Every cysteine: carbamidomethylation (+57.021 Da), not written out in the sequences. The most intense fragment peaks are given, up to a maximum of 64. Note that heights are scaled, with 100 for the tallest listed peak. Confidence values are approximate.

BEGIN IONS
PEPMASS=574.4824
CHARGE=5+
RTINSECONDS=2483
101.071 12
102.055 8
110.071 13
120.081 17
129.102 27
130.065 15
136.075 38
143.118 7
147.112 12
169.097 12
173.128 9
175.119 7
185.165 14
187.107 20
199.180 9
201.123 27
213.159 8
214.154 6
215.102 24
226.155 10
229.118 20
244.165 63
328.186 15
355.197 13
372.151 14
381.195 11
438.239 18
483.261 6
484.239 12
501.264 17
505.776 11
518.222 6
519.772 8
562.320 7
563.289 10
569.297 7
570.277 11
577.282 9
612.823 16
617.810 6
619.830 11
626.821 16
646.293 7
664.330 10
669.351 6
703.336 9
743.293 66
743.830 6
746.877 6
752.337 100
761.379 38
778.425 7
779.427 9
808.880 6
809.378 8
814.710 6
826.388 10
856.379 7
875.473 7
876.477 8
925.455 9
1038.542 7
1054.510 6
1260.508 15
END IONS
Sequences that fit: {"VDLVCHGKTEIIPDRDGSDPYQEPK": "99%"}
PTMs: only the fixed ones; Calculated monoisotopic mass: 2867.3760 Da; Precursor mass error: -0.1 ppm; Bond coverage: 13 of 24; Source protein: Ethanolamine-phosphate cytidylyltransferase (PCYT2, Q99447); Protein positions: 302-326; Protein's organism: Homo sapiens; Neutral mass: 2867.376 Da
Peak annotations: y1 +K 147.112, y2 +P 244.165, y3^2 +E 187.107, y4 +Q 501.264, y5 +Y 664.330, y6 +P 761.379, y6^2 381.195, y11^2 646.293, y13^2 +PD 752.337, y14^2 +I 808.880, y15^3 +I 577.282, y21^3 814.710, b2 +VD 215.102, b3 +L 328.186, b10^2 570.277, b11^2 +I 626.821, b19^2 1054.510, b19^3 703.336, y1-18 129.102, y2-18 226.155, y3-18 355.197, y4-17 484.239, y13-17^2 743.830, b11-18^2 617.810, internal LV-28 185.165, internal DL-28 201.123, internal LV 213.159, internal DL 229.118, internal PYQE 518.222, imm(Q) 101.071, imm(E) 102.055, imm(H) 110.071, imm(Y) 136.075, y14^2+i 809.378

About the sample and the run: organism=Homo sapiens. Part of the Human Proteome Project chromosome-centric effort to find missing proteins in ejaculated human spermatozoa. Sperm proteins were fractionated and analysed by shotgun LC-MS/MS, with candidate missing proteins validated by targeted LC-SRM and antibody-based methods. Sample conditions: material: ejaculated spermatozoa. Proteins were digested with trypsin. Fragmented using HCD.